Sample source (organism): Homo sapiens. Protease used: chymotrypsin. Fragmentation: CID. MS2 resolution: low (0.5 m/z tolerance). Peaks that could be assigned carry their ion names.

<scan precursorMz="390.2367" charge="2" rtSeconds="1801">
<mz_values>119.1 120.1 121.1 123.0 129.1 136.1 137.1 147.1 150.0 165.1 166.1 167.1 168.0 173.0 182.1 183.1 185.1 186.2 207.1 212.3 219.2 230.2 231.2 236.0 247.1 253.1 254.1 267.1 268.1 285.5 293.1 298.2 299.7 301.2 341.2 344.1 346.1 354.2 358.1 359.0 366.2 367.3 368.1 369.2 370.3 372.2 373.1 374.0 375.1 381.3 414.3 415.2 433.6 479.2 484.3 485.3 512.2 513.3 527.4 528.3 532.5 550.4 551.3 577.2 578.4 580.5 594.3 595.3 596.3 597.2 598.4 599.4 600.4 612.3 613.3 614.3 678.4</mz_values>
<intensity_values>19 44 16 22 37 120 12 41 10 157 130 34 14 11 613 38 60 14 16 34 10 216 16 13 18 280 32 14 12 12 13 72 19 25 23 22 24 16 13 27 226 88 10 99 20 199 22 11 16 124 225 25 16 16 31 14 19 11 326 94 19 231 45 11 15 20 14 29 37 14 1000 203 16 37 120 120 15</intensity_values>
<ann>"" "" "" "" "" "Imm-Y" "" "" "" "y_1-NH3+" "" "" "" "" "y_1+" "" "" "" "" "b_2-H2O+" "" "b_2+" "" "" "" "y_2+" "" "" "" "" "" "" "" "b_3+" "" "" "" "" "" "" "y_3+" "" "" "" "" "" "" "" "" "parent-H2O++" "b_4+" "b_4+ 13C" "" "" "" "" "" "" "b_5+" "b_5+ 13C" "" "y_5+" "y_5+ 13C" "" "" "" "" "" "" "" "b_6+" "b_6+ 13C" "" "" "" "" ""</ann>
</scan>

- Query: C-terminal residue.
  Residue: tyrosine (Y).

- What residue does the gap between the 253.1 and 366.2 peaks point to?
  A gap of 113.1 fits leucine or isoleucine (L/I), residue mass 113.1.

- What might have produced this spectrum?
  TKALLAY [99%]